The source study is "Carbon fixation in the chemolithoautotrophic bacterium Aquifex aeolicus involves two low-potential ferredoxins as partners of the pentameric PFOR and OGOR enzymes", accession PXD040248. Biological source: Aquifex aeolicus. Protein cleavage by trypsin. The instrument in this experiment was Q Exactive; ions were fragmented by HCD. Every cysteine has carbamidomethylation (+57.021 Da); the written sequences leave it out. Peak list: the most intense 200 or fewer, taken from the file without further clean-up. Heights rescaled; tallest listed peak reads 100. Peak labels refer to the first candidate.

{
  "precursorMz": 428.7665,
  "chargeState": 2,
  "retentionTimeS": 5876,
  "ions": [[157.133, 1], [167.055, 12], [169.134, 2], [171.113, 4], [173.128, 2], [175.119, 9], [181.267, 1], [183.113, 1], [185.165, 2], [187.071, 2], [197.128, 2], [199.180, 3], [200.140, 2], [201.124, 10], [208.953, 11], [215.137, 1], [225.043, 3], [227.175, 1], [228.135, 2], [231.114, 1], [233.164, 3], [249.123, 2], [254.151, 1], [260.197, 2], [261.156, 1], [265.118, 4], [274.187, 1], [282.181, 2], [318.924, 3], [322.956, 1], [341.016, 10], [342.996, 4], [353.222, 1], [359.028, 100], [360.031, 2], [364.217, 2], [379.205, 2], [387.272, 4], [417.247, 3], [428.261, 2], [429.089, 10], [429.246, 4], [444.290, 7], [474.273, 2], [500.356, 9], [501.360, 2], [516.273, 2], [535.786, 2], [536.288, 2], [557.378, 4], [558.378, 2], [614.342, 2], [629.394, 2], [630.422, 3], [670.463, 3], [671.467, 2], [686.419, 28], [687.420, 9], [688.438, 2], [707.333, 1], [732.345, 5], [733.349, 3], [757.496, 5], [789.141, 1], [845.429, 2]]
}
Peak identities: 171.11 -> b2; 175.12 -> y1; 200.14 -> a3; 228.14 -> b3; 274.19 -> y2; 387.27 -> y3; 500.36 -> y4; 501.36 -> y4 isotope; 629.39 -> y5; 686.42 -> y6; 687.42 -> y6 isotope
Sequences that fit:
1) GLGELLVR (99%)
PTMs: none; Chemical formula: C38H69N11O11; Calculated mass: 855.5178 Da; Mass error: +0.8 ppm; Explained intensity: 21%; Bond coverage: 6 of 7; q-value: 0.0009; Source protein: Phosphoenolpyruvate synthase (ppsA, O67899); Location: 228-235; Termini: one end was not made by the enzyme